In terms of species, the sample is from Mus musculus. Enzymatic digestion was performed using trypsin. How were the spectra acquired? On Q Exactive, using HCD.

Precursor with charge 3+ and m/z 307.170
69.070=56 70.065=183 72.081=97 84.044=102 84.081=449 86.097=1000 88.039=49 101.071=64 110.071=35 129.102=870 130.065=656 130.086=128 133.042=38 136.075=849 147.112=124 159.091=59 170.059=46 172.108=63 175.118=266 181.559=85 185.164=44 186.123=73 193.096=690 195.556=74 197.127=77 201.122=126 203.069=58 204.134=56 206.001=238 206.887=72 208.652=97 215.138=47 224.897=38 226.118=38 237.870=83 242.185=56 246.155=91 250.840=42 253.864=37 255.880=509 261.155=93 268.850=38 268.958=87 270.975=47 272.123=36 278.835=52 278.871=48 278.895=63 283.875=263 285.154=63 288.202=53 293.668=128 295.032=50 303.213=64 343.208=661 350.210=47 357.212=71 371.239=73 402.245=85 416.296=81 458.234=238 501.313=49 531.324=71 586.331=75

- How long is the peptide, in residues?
  8 residues in total.

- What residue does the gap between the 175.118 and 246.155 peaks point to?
  It works out to 71.037, which fits alanine (A) (residue mass 71.037).

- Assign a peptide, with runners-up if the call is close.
  1. GYLKDPAR	0.99

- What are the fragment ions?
  70.07: imm(P) | 84.08: imm(K-17) | 86.10: imm(L/I) | 88.04: imm(D) | 136.08: imm(Y) | 172.11: y3(2+) | 175.12: y1 | 193.10: a2 | 242.19: int. LK | 246.16: y2 | 285.15: y5-17(2+) | 293.67: y5(2+) | 343.21: y3 | 350.21: y6(2+) | 357.21: int. LKD | 458.23: y4 | 586.33: y5

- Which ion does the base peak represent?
  mz=86.097; ion=imm(L/I); description=the immonium ion of leucine or isoleucine

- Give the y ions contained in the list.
  y1, y2, y3, y4, y5 and y6.

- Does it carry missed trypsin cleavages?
  1, C-terminal to K4.

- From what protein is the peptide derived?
  Long-chain-fatty-acid--CoA ligase 1 (Acsl1, P41216), residues 519 to 526.